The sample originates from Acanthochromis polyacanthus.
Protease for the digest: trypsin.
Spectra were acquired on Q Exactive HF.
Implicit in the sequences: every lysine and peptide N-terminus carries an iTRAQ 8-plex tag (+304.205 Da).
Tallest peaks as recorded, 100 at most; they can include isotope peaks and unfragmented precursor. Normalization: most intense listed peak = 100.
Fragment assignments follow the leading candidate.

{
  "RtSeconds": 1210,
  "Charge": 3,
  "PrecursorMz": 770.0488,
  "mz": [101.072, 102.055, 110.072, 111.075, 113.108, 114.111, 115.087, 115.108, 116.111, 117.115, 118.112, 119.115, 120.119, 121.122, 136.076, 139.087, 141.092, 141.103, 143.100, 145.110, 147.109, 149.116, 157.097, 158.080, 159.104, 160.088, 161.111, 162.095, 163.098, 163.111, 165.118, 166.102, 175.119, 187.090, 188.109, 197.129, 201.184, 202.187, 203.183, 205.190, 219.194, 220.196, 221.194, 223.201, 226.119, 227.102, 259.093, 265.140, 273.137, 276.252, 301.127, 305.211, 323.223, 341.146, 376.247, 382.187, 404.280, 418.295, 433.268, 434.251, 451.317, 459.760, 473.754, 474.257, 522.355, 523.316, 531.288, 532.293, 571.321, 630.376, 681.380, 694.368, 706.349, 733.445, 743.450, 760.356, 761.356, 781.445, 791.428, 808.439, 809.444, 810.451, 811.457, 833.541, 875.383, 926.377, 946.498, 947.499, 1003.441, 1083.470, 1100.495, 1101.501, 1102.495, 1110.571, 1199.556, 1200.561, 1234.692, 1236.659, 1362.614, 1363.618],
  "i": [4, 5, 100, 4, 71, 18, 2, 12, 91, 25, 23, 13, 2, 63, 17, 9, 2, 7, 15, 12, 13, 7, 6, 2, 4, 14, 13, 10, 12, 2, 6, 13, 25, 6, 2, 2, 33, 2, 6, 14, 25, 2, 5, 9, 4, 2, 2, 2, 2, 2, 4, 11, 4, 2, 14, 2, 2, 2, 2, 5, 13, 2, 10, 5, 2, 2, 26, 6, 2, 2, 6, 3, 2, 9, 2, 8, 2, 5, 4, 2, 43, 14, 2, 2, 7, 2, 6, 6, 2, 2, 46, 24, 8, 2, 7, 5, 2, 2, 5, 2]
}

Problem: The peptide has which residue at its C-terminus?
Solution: Arginine, written R.

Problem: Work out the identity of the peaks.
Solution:
175.119 → y1+
531.288 → y5+
760.356 → y7+
875.383 → y8+
1003.441 → y9+
1100.495 → y10+
1199.556 → y11+
1362.614 → y12+
376.247 → b1+
523.316 → b2+
681.380 → b4+
809.444 → b5+
946.498 → b6+
473.754 → b6++
1083.470 → y10-NH3+
791.428 → b5-H2O+
781.445 → a5+
197.129 → internal VP
226.119 → internal PQ
301.127 → internal HY
341.146 → internal PQD
101.072 → imm Q
110.072 → imm H
136.076 → imm Y
305.211 → tag ion
113.108 → reporter
114.111 → reporter
115.108 → reporter
116.111 → reporter
117.115 → reporter
118.112 → reporter
119.115 → reporter
120.119 → reporter
121.122 → reporter
111.075 → imm H isotope
474.257 → b6++ isotope
532.293 → y5+ isotope
761.356 → y7+ isotope
810.451 → b5+ isotope
811.457 → b5+ 2nd isotope
947.499 → b6+ isotope
1101.501 → y10+ isotope
1102.495 → y10+ 2nd isotope
1200.561 → y11+ isotope
1363.618 → y12+ isotope

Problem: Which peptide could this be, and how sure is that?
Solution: AFGTQHYVPQDNDGALDR [0.99]

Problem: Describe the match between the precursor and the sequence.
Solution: Theoretical m/z = 770.0468, thus error = +2.6 ppm.